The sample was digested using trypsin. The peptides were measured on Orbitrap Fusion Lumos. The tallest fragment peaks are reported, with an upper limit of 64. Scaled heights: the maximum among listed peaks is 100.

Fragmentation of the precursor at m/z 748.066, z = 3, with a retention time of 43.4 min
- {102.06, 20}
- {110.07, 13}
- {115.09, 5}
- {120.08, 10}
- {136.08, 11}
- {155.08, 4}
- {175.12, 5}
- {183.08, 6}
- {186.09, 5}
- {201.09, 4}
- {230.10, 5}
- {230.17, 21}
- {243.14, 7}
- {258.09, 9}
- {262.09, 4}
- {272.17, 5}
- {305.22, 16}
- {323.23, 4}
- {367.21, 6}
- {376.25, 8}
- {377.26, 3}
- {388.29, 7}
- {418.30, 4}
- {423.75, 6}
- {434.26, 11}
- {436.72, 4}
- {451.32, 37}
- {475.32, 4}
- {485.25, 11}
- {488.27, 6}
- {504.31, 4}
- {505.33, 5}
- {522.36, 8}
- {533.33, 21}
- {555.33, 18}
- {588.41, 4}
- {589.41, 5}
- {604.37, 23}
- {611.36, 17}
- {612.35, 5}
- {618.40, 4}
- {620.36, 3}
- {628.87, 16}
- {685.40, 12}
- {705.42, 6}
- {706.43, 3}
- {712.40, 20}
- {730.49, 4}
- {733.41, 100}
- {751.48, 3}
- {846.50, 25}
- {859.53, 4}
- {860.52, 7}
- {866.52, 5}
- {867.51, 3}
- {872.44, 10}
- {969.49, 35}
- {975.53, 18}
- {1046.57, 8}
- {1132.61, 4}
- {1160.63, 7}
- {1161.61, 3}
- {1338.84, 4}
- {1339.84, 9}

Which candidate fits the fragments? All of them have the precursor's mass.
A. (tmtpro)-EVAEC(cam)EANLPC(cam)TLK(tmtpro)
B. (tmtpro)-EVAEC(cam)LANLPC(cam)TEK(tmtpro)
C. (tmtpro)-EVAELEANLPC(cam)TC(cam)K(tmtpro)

Answer: C, (tmtpro)-EVAELEANLPC(cam)TC(cam)K(tmtpro). b and y ions matched to peaks: 5 for A, 5 for B and 15 for C.

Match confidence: 0.99
Assigned peaks:
102.06	Imm-E
183.08	internal AE-H2O
186.09	internal AN
201.09	internal AE
230.10	internal PC(cam)-CO
243.14	internal EL
258.09	internal PC(cam)
262.09	internal C(cam)T
305.22	intact tag
434.26	b1
436.72	y4 2+
451.32	y1
485.25	y5 2+
505.33	a2
533.33	b2
604.37	b3
611.36	y2
705.42	a4
712.40	y3
733.41	b4
846.50	b5
872.44	y4
969.49	y5
975.53	b6
1046.57	b7
1160.63	b8